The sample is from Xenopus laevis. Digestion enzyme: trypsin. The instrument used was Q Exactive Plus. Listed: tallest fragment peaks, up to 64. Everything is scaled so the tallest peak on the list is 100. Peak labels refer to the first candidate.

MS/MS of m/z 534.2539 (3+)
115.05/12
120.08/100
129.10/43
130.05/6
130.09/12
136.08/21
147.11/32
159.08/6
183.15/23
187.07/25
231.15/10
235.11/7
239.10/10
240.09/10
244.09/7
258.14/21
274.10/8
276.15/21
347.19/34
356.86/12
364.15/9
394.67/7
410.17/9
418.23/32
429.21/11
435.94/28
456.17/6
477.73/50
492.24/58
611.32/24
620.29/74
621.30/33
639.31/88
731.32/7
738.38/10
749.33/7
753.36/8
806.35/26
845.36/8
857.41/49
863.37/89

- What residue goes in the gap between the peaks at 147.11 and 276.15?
  The step is 129.04; glutamate (E) has residue mass 129.04 and matches it.

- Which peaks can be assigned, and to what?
  - y1, 147.11
- y2, 276.15
- y3, 347.19
- y4, 418.23
- y6, 620.29
- y7, 749.33
- y8, 806.35
- y9, 863.37
- b4, 492.24
- b5, 639.31
- b6, 738.38
- y1-H2O, 129.10
- y1-NH3, 130.09
- y2-H2O, 258.14
- y7-H2O, 731.32
- y8-H2O^2+, 394.67
- y9-H2O, 845.36
- b5-H2O, 621.30
- a5, 611.32
- internal GG, 115.05
- internal GE-CO, 159.08
- internal GE, 187.07
- internal GGE, 244.09
- internal GES, 274.10
- internal TDF, 364.15
- internal DFF, 410.17
- immonium F, 120.08

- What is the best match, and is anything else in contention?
    KTDFFVGGESDAAEK | 99%

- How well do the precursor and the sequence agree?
  From the calculated m/z, 534.2545, an error of -1.1 ppm follows.

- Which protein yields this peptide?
  Nuclear migration protein nudC (XELAEV_18015072mg, A0A974HVR8), residues 83 to 97 (shared; other genes: 1).